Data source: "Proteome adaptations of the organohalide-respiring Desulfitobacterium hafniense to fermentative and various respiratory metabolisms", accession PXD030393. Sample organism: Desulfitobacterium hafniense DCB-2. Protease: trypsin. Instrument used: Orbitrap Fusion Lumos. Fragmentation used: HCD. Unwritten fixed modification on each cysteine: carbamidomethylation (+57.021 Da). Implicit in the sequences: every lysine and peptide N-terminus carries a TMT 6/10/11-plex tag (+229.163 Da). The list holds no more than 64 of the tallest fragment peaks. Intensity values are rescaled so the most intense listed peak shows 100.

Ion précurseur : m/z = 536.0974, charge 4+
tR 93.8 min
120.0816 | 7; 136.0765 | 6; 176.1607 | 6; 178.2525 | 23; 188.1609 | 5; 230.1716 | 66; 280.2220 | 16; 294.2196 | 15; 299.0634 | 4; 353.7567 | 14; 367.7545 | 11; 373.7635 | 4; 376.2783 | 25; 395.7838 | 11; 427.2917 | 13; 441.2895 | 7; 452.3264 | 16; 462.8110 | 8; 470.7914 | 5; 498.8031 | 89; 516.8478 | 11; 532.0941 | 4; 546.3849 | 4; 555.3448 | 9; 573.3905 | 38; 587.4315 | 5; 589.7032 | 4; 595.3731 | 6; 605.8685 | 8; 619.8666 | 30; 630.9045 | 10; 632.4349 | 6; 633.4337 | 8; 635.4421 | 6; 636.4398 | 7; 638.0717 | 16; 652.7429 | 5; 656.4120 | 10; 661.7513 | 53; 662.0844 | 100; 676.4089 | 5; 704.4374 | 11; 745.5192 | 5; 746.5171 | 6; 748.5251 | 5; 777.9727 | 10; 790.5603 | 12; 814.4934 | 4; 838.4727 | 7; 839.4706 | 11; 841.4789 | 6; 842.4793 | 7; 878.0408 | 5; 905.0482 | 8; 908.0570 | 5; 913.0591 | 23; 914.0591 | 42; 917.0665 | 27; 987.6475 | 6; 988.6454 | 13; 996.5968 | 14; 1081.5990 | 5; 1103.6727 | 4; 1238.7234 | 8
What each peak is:
376.28	y1+ +K
790.56	y3+ +GK
395.78	y3++
452.33	y4++ +I
516.85	y5++ +E
573.39	y6++ +L
630.90	y7++ +D
704.44	y8++ +F
777.97	y9++ +F
587.43	b1+ +K
294.22	b1++
367.75	b2++ +F
441.29	b3++ +F
996.60	b4+ +D
498.80	b4++
555.34	b5++ +L
1238.72	b6+ +E
619.87	b6++
676.41	b7++ +I
120.08	Imm-F
230.17	tag ion
Top candidate: KFFDLEIGKK
Conf.: 0.99
Alternatives: none in contention
PTMs: only the fixed ones; Chemical formula: C91[13C]16H173N17[15N]4O23; Monoisotopic mass: 2140.3431 Da; Intensity explained: 44%; Bond coverage: 8 of 9; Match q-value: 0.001; Source protein: Transcriptional regulator, GntR family (Dhaf_4635, B8FXN5); Protein positions: 143-152; Taxon: Desulfitobacterium hafniense; Neutral mass: 2140.360 Da